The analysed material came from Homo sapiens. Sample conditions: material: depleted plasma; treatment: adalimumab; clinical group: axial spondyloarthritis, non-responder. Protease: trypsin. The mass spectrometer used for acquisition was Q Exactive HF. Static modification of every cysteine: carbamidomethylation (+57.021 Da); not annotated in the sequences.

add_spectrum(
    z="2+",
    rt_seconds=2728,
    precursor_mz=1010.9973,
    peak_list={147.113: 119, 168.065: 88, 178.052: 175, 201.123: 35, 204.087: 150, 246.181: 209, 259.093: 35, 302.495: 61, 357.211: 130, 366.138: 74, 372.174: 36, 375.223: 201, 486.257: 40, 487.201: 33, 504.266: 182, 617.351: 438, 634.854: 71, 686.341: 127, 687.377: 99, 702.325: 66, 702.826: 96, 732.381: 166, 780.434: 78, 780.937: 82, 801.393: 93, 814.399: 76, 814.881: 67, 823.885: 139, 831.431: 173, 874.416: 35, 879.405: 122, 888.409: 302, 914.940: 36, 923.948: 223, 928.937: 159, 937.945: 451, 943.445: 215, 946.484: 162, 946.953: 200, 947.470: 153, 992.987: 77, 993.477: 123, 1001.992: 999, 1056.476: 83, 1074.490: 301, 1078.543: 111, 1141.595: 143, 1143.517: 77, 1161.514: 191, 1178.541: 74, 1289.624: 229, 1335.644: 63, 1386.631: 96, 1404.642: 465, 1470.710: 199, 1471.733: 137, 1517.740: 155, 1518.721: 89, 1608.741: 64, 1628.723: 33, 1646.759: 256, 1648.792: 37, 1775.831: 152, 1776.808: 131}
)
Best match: ETEGLRQEMSKDLEEVK
Confidence in the match: 99%
Other possibilities: none
Modifications: none
Monoisotopic mass: 2019.9783 Da
Mass error: +0.9 ppm
Matched intensity: 71%
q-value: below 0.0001
Source protein: Apolipoprotein A-I (APOA1, P02647)
Position in protein: 102-118
Organism: Homo sapiens
Neutral mass: 2019.980 Da
Assigned peaks: 147.113: y1; 246.181: y2; 259.093: internal EE; 357.211: y3-H2O; 372.174: internal LEE; 375.223: y3; 486.257: y4-H2O; 487.201: internal DLEE; 504.266: y4; 617.351: y5; 686.341: b6; 702.826: b12++; 732.381: y6; 814.399: b7; 814.881: b14-H2O++; 823.885: b14++; 831.431: y14++; 879.405: b15-H2O++; 888.409: b15++; 928.937: b16-H2O++; 937.945: b16++; 943.445: b8; 946.484: y16++; 1001.992: p-H2O++; 1056.476: b9-H2O; 1074.490: b9; 1078.543: y9; 1143.517: b10-H2O; 1161.514: b10; 1289.624: b11; 1335.644: y11; 1386.631: b12-H2O; 1404.642: b12; 1517.740: b13; 1646.759: b14; 1775.831: b15